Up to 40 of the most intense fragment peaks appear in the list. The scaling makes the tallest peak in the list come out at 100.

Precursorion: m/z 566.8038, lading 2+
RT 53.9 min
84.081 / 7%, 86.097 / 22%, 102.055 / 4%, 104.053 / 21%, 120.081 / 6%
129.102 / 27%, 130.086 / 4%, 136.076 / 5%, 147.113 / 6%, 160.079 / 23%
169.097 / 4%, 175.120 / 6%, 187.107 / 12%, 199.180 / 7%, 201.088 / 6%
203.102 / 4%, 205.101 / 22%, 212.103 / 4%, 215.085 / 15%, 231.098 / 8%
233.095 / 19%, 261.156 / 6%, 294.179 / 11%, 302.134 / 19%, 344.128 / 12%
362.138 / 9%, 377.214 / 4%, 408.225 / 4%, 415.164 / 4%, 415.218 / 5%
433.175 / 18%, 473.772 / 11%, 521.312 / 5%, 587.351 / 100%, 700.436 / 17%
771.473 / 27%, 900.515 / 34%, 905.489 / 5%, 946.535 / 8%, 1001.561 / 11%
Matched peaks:
m/z 175.120: y1 +R
m/z 377.214: y3 +TT
m/z 587.351: y5 +PI
m/z 294.179: y5++
m/z 700.436: y6 +L
m/z 771.473: y7 +A
m/z 900.515: y8 +E
m/z 1001.561: y9 +T
m/z 233.095: b2 +MT
m/z 362.138: b3 +E
m/z 433.175: b4 +A
m/z 215.085: b2-H2O
m/z 344.128: b3-H2O
m/z 415.164: b4-H2O
m/z 205.101: a2
m/z 201.088: int EA
m/z 203.102: int TT
m/z 231.098: int TE
m/z 302.134: int TEA
m/z 415.218: int TEAL
m/z 86.097: L/I immonium
m/z 102.055: E immonium
m/z 104.053: M immonium
Proposed peptides:
1. MTEALPITTR | 0.99
Molecular formula: C48H85N13O16S
Monoisotopic mass: 1131.5958 Da
Precursor error: -2.4 ppm
Bond coverage: 7 of 9

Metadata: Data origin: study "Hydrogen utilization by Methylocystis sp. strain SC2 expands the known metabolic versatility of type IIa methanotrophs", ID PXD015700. The sample analysed here came from Methylocystis hydrogenophila. Sample details: strain: SC2; material: cells. Digestion was done with trypsin. The spectra were recorded on Q Exactive.